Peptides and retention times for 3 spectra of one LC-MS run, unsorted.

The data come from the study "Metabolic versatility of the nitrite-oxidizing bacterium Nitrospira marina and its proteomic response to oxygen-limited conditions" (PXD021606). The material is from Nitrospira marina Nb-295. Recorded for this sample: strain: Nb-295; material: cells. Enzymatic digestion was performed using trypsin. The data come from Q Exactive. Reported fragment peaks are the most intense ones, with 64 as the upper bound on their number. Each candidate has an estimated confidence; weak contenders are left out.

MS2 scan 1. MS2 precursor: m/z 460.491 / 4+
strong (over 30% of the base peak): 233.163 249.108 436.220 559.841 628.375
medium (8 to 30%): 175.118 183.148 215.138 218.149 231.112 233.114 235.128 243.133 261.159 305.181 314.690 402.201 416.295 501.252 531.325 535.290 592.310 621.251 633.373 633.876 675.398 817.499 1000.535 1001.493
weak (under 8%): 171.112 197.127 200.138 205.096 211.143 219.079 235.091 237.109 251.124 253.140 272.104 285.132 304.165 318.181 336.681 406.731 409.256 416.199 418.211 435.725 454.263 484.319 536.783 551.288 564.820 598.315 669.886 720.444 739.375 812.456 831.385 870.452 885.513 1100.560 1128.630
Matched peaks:
  218.149 y(2) +AK
  305.181 y(3) +S
  436.220 y(4) +M
  535.290 y(5) +V
  592.310 y(6) +G
  739.375 y(7) +F
  621.251 b(6)
  831.385 b(8) +PL
  416.199 b(8)(2+)
  1001.493 b(10) +LG
  501.252 b(10)(2+)
  1100.560 b(11) +V
  200.138 y(2)-H2O
  418.211 y(4)-H2O
  304.165 GVF internal
Top hit: MGGTHHPLLGVFGVMSAK
Reliability: 99%
Eluted at 83.7 min

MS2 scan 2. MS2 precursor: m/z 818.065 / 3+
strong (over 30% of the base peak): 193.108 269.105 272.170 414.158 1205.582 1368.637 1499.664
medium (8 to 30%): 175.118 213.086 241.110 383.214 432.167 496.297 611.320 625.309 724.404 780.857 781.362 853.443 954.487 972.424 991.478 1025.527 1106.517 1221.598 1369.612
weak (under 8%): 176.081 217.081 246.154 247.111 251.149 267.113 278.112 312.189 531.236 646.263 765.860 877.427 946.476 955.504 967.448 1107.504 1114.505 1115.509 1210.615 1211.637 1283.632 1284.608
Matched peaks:
  175.118 y(1) +R
  246.154 y(2) +A
  383.214 y(3) +H
  496.297 y(4) +I
  611.320 y(5) +D
  724.404 y(6) +I
  853.443 y(7) +E
  954.487 y(8) +T
  1025.527 y(9) +A
  1210.615 y(11) +GQ
  247.111 b(2) +VM[Oxidation]
  625.309 b(5) +IHQ
  967.448 b(9)
  1114.505 b(10) +F
  1115.509 b(10) 13C
Top hit: VM[Oxidation]IHQPMGGFQGQATEIDIHAR
Reliability: 99%
Eluted at 67.6 min

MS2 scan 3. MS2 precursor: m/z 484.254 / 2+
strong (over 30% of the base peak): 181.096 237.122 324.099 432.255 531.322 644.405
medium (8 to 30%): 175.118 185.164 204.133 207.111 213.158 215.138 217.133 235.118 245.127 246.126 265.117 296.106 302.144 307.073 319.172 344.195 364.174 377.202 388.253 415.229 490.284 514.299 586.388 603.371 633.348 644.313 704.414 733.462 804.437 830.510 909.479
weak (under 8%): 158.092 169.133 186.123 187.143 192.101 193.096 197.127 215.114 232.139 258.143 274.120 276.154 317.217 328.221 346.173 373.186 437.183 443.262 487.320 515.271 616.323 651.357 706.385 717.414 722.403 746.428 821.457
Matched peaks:
  175.118 y(1) +R
  232.139 y(2) +G
  319.172 y(3) +S
  432.255 y(4) +I
  531.322 y(5) +V
  644.405 y(6) +I
  804.437 y(7) +C[Carbamidomethyl]
  324.099 b(2) +YC[Carbamidomethyl]
  437.183 b(3) +I
  158.092 y(1)-NH3
  215.114 y(2)-NH3
  302.144 y(3)-NH3
  415.229 y(4)-NH3
  514.299 y(5)-NH3
  296.106 a(2)
  185.164 IV-CO internal
  213.158 IV internal
  246.126 C[Carbamidomethyl]I-CO internal
  258.143 ISG internal
  274.120 C[Carbamidomethyl]I internal
  373.186 C[Carbamidomethyl]IV internal
Top hit: YC[Carbamidomethyl]IVISGR
Reliability: 99%
Eluted at 55.5 min